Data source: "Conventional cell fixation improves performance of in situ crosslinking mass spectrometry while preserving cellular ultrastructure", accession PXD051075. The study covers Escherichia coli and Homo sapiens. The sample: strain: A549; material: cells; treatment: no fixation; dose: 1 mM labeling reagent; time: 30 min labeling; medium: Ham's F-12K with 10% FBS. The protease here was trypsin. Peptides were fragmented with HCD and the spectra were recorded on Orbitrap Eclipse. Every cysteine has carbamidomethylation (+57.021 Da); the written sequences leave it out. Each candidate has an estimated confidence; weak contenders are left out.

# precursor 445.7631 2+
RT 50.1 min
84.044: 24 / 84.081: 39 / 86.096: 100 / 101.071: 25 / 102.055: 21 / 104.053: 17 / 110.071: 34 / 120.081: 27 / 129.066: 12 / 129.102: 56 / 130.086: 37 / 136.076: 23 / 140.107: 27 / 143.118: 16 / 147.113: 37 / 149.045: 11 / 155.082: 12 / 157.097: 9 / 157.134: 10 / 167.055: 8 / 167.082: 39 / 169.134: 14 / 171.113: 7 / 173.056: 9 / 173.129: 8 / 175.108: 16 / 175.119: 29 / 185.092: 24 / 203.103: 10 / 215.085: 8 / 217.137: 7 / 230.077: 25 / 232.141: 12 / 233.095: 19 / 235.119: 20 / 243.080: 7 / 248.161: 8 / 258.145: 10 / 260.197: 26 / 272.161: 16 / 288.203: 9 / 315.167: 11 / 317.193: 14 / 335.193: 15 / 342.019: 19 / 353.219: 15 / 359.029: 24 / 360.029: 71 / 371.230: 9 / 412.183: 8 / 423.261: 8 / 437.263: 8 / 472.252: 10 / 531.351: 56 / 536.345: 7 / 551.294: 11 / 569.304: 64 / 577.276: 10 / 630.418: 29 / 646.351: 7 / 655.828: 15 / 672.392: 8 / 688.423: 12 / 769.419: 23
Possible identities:
- TTLVESLK - 60%
- TTDVLTIK - 30%
Precursor neutral mass: 889.512 Da
Labelled peaks (best match):
147.11: y1
260.20: y2
688.42: y6
203.10: b2
129.10: y1-H2O
130.09: y1-NH3
185.09: b2-H2O
175.11: a2
84.04: imm E-H2O
84.08: imm K-NH3
86.10: imm L/I
102.06: imm E